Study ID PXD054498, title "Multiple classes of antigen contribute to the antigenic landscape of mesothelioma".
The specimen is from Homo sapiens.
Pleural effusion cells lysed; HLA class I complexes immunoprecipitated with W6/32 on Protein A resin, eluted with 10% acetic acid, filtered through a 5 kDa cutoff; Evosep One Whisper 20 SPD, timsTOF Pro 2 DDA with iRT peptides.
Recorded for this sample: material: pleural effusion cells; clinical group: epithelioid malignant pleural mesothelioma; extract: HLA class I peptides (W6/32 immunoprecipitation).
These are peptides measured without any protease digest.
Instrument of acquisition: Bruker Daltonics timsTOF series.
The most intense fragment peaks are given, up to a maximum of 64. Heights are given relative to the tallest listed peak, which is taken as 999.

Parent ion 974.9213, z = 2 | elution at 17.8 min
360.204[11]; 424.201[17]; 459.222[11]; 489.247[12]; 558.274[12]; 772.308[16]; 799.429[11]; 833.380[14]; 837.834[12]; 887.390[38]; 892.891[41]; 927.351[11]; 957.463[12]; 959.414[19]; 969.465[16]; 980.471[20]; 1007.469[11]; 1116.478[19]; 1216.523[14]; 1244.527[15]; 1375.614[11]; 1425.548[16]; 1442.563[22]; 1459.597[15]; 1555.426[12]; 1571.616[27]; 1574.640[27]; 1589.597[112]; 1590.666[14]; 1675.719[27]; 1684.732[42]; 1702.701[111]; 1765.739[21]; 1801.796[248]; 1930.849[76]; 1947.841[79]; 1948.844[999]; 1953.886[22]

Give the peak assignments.
y3 +LVE (360.204) | y4 +E (489.247) | y7 +QDT (833.380) | b6 (772.308) | b7 +D (887.390) | b9 +QT (1116.478) | b10 +Q (1244.527) | b13 +DTE (1589.597) | b14 +L (1702.701) | b15 +V (1801.796) | b12-H2O (1442.563) | b13-H2O (1571.616) | b14-H2O (1684.732) | b15-NH3++ (892.891) | a10 (1216.523) | parent (1948.844)

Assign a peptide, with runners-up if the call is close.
{"WQRDGEDQTQDTELVE": 0.99}

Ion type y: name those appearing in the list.
y3, y4 and y7.

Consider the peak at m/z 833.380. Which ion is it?
Identity of m/z 833.380: y7 - the last 7 residues (QDTELVE), charge 1+.

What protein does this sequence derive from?
HLA class I histocompatibility antigen, A alpha chain (HLA-A, P04439), residues 241 to 256; it is shared, with other genes numbering 3.